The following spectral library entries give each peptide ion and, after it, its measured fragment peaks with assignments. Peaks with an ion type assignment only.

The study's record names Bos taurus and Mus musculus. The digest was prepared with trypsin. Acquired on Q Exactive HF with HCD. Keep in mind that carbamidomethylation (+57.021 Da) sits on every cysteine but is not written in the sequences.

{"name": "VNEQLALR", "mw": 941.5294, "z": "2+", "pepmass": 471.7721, "mz_array": [72.081, 84.045, 86.097, 101.071, 102.055, 112.087, 158.093, 175.119, 186.123, 197.092, 214.119, 271.177, 288.203, 343.161, 359.241, 372.151, 600.388, 711.414, 729.425], "intensity_array": [100, 3, 30, 10, 3, 3, 6, 32, 5, 9, 13, 4, 6, 7, 17, 4, 11, 3, 14], "ann": ["imm V", "imm E-H2O", "imm L/I", "imm Q", "imm E", "imm R-NH3", "y1-NH3", "y1", "a2", "b2-NH3", "b2", "y2-NH3", "y2", "b3", "y3", "internal-NEQ", "y5", "y6-H2O", "y6"]}
Confidence in the match: probable, 95%